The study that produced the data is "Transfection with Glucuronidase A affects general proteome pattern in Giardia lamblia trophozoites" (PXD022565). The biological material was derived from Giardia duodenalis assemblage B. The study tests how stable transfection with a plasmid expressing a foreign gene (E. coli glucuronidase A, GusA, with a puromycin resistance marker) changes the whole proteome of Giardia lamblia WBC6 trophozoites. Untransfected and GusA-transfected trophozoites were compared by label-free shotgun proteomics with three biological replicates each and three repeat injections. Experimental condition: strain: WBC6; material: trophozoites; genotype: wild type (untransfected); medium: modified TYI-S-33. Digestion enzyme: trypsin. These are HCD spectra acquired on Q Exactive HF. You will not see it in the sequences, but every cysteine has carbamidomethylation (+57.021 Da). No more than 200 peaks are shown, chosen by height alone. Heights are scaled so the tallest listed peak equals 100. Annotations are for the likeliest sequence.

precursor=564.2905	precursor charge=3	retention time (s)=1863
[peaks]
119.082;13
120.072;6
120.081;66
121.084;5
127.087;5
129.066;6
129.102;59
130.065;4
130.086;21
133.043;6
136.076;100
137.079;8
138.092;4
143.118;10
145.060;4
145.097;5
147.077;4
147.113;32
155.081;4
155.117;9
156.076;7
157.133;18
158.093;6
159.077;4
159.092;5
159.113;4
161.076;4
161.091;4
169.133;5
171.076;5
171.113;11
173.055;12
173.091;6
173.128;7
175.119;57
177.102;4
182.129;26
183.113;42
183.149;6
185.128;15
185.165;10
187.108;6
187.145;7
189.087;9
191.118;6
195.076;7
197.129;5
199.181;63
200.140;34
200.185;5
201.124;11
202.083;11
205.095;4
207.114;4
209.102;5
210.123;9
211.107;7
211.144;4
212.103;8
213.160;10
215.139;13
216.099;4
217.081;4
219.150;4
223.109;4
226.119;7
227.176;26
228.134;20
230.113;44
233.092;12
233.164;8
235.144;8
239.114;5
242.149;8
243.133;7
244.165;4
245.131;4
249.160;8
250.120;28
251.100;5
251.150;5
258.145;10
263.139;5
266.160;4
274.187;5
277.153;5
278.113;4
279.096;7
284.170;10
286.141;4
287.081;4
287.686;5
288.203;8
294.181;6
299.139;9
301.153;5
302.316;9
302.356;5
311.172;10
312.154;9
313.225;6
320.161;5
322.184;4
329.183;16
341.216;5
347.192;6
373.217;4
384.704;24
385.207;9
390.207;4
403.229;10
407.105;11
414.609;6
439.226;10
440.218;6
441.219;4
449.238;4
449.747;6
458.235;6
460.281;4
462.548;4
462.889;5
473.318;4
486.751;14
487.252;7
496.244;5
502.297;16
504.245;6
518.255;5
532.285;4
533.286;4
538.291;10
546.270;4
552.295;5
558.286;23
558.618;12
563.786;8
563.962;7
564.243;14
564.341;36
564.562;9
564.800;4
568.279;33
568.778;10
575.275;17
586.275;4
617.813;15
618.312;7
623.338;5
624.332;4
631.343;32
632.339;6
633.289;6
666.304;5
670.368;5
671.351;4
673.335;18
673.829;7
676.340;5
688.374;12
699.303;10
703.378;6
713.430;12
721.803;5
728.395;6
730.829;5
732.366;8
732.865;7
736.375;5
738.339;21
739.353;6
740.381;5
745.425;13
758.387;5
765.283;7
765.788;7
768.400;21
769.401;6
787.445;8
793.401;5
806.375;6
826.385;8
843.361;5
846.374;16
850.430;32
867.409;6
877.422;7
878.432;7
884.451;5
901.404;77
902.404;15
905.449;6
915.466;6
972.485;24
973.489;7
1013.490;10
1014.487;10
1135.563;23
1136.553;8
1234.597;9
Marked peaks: 175.119 y1+; 274.187 y2+; 502.297 y4+; 631.343 y5+; 768.400 y6+; 384.704 y6++; 915.466 y7+; 458.235 y7++; 972.485 y8+; 486.751 y8++; 1135.563 y9+; 568.279 y9++; 617.813 y10++; 732.366 y12++; 228.134 b2+; 329.183 b3+; 158.093 y1-NH3+; 449.238 y7-H2O++; 673.335 y11-NH3++; 210.123 b2-H2O+; 211.107 b2-NH3+; 311.172 b3-H2O+; 312.154 b3-NH3+; 439.226 b4-H2O+; 440.218 b4-NH3+; 538.291 b5-H2O+; 758.387 b7-H2O+; 905.449 b8-H2O+; 586.275 b10-H2O++; 200.140 a2+; 558.286 parent-H2O+++; 320.161 int(VYG); 120.081 imm. F; 136.076 imm. Y; 121.084 imm. F isotope; 137.079 imm. Y isotope; 385.207 y6++ isotope; 441.219 b4-NH3+ isotope; 487.252 y8++ isotope; 558.618 parent-H2O+++ isotope; 568.778 y9++ isotope; 618.312 y10++ isotope; 732.865 y12++ isotope; 769.401 y6+ isotope; 973.489 y8+ isotope
Best candidate: QVTQVYGFHEEVVR (prob. 99%)
Modified residues: none; Calculated mass: 1689.8475 Da; Precursor error: +1.3 ppm; Share of listed intensity explained: 33%; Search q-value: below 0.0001; From protein: Serine/threonine-protein phosphatase (QR46_3940, A0A132NPY0); Position in protein: 109-122; Species: Giardia duodenalis; Neutral mass: 1689.850 Da